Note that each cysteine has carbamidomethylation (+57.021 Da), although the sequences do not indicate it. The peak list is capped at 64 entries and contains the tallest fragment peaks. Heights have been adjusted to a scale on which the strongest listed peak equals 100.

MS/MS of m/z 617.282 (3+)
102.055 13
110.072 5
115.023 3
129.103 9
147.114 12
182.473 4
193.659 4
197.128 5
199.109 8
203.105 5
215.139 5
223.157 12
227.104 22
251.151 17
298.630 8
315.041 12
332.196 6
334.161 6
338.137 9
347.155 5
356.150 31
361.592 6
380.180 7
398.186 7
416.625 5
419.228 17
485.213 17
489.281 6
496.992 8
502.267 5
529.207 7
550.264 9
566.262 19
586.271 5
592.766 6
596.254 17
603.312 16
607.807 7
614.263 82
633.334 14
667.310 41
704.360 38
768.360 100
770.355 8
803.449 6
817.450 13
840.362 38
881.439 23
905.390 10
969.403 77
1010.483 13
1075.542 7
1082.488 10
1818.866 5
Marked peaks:
- y1, 147.114
- y3, 332.196
- y4, 419.228
- y5, 566.262
- y6, 667.310
- y6^2, 334.161
- y7, 768.360
- y8, 881.439
- y9, 1010.483
- b2, 251.151
- b3, 398.186
- b4, 485.213
- b5, 614.263
- b7, 840.362
- b8, 969.403
- b9, 1082.488
- y1-18, 129.103
- y5-64, 502.267
- y6-64, 603.312
- y7-64, 704.360
- y8-64, 817.450
- b3-18, 380.180
- b5-64, 550.264
- b5-18, 596.254
- b5-18^2, 298.630
- b6-18^2, 347.155
- a2, 223.157
- a5, 586.271
- IT-18 internal, 197.128
- EP-28 internal, 199.109
- TT internal, 203.105
- IT internal, 215.139
- EP internal, 227.104
- imm(E), 102.055
- imm(H), 110.072
Best match: HIM(ox)SEPEEITTM(ox)SGQK
ID confidence: 99%
Other candidates: none in contention
Elemental formula: C75H124N20O30S2 | Theoretical neutral mass: 1848.8234 Da | Share of listed intensity explained: 81% | Backbone bonds with an ion: 12 of 15 | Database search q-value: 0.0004 | Protein: Cleavage and polyadenylation specificity factor subunit 3 (CPSF3, Q9UKF6) | Residues: 366-381

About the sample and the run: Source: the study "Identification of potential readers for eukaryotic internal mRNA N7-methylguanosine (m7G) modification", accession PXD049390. The biological source of the sample is Homo sapiens. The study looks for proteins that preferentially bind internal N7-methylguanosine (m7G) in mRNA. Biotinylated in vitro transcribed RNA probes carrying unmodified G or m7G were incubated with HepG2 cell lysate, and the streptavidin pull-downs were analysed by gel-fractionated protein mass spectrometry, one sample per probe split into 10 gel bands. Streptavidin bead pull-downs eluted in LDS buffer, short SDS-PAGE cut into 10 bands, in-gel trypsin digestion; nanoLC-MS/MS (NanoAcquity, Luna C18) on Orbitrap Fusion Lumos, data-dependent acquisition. Sample conditions: strain: HepG2; material: cell lysate; extract: biotinylated RNA probe streptavidin pull-down; fraction: gel band 04. Cleaved with trypsin. Instrument for these spectra: Orbitrap Fusion Lumos.